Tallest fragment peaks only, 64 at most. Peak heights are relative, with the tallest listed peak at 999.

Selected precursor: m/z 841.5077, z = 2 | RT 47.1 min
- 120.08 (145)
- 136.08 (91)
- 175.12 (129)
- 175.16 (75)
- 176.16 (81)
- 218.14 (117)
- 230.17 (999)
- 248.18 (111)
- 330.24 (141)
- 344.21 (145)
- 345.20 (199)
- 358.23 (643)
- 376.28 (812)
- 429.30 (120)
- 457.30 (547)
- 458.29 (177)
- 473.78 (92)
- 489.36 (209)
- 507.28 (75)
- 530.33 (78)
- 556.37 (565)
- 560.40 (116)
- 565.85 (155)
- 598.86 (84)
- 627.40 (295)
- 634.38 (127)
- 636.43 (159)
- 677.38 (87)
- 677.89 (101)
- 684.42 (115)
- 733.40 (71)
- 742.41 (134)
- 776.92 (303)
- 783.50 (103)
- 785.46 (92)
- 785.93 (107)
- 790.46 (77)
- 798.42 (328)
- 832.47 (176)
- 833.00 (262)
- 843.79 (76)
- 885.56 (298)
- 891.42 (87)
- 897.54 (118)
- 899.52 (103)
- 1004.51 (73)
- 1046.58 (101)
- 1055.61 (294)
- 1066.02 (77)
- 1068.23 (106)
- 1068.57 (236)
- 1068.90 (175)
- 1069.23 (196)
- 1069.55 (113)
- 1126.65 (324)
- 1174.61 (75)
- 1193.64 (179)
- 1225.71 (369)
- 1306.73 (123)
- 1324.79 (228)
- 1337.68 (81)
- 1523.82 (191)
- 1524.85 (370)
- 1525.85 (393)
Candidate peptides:
1) [TMT6plex]-QVVAGTNFFIK[TMT6plex]: secure
Modifications: a TMT 6/10/11-plex tag on the N-terminus and a TMT 6/10/11-plex tag on K11
Calculated mass: 1680.9969 Da
Precursor mass error: +2.4 ppm
Intensity explained: 55%
Bonds covered: 10 of 10
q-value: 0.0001
From protein: Cystatin-B (Cstb, P01041)
Species: Rattus norvegicus
Stretches of unproven order: none
Interpreted peaks: 376.28 y1, 489.36 y2, 636.43 y3, 783.50 y4, 897.54 y5, 1055.61 y7, 1126.65 y8, 1225.71 y9, 1324.79 y10, 358.23 b1, 457.30 b2, 556.37 b3, 627.40 b4, 684.42 b5, 785.46 b6, 899.52 b7, 1046.58 b8, 1193.64 b9, 1306.73 b10, 330.24 a1, 429.30 a2, 833.00 p-NH3++, 120.08 imm(F), 230.17 tag ion

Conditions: The sample originates from Rattus norvegicus. Conditions of this sample: material: adenohypophysis; multiplexed conditions: negative control and GnRH (gonadorelin) treated. Protein cleavage by trypsin. Peptides were fragmented with HCD and the spectra were recorded on Q Exactive HF.